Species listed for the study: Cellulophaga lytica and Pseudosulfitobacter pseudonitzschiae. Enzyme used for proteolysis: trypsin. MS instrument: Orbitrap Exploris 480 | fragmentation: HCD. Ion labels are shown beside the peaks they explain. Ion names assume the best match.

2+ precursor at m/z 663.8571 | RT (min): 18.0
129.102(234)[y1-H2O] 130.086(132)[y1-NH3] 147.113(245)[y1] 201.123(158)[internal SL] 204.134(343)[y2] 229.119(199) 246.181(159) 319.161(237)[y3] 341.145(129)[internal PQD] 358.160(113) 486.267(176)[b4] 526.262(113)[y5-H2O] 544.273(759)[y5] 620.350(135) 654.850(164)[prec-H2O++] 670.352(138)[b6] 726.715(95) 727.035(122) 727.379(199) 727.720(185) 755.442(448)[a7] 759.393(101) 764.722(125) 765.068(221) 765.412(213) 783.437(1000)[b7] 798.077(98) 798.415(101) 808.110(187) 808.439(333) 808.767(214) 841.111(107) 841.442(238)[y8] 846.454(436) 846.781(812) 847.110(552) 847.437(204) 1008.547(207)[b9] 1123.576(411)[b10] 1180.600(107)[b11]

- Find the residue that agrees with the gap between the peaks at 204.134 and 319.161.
  The gap comes to 115.027. The residue that fits is aspartate (D), residue mass 115.027.

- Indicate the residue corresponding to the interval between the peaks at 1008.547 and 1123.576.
  They sit 115.029 apart, and that matches aspartate (D) (residue mass 115.027).

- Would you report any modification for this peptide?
  None to report.

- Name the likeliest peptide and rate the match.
  SRELPSLPQDGK
Match confidence: 99%

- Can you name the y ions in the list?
  y1, y2, y3, y5 and y8.

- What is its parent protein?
  Dihydrolipoyl dehydrogenase (Celly_0193, F0RGK3, Cellulophaga lytica), residues 146 to 157.